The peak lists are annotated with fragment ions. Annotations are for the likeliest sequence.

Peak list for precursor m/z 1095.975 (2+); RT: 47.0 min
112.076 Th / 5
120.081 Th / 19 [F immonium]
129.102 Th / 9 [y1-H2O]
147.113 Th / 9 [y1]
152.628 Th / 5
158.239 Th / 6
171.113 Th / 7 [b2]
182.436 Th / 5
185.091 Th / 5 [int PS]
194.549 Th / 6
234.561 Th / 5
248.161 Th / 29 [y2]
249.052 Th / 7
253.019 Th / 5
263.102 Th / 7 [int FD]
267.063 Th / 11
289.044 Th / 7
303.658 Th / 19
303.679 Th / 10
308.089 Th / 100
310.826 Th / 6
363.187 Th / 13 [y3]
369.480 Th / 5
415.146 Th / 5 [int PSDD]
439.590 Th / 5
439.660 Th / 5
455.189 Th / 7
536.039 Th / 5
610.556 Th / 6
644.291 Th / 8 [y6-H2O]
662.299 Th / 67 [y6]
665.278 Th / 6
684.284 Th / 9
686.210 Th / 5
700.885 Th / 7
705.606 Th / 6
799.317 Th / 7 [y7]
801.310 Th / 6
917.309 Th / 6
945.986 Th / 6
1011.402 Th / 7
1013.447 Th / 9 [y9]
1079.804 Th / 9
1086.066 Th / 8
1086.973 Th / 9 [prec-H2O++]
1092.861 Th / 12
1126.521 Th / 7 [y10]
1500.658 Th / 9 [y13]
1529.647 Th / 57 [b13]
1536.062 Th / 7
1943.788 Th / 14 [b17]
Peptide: GLFDEEMNEILTDPSDDTK with a sodium ion in place of a proton (+21.982 Da) (unlocalised) [fairly high]
Protein: Plectin (Plec, Q9QXS1); Residues: 4214-4232; Organism: Mus musculus

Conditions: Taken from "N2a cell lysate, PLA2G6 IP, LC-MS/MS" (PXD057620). The sample comes from Mus musculus. Sample conditions: strain: N2a; material: cell lysate; treatment: PLA2G6 antibody pull-down; medium: DMEM with 10% fetal bovine serum; extract: co-immunoprecipitation, in-gel trypsin digest. The proteins underwent trypsin digestion. Instrument: Q Exactive, HCD.